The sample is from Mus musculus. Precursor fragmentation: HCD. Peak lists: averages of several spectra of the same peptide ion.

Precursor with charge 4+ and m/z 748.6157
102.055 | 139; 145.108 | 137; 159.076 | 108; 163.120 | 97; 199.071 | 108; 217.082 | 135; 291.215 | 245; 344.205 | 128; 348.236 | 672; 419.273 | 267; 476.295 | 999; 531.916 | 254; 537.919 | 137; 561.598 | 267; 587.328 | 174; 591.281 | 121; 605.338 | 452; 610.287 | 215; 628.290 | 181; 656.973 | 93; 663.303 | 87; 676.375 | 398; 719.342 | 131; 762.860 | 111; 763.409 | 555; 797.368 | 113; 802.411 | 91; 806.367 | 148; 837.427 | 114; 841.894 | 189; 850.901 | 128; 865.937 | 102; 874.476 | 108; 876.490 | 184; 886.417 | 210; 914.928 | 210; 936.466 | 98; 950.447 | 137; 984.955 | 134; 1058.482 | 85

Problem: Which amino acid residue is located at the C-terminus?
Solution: K, that is, lysine.

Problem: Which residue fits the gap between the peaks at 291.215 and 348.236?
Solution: The spacing comes out at 57.021. That corresponds to glycine (G), residue mass 57.021.

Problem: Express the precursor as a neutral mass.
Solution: The calculation (m/z − 1.00728) × 4 returns 2990.434 Da.

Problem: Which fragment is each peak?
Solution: 476.295 (y4) | 348.236 (y2) | 763.409 (y7) | 605.338 (y5) | 676.375 (y6) | 419.273 (y3) | 291.215 (y1) | 610.287 (b17+++) | 886.417 (b16++) | 914.928 (b17++) | 841.894 (b15-H2O++) | 876.490 (y8) | 628.290 (b10++) | 587.328 (y5-H2O) | 806.367 (b14-H2O++) | 102.055 (imm E) | 145.108 (whole tag) | 950.447 (b18++) | 217.082 (int. SE) | 984.955 (b19-H2O++) | 719.342 (b12-H2O++) | 344.205 (b2) | 850.901 (b15++) | 591.281 (b16+++) | 837.427 (b16-H3PO4++) | 762.860 (b13-H2O++) | 874.476 (b7-H3PO4) | 199.071 (int. SE-H2O) | 159.076 (int. SA) | 865.937 (b17-H3PO4++) | 1058.482 (b20++)

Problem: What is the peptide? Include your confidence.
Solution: (itraq4)-AQPAHRS(ph)PADSLSSAAGASELSAEGAGK(itraq4) - 85%; alternatively another sequence or form - 15%

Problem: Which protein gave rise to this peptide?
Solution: Interferon regulatory factor 2-binding protein 2 (Irf2bp2, E9Q1P8), residues 244 to 271.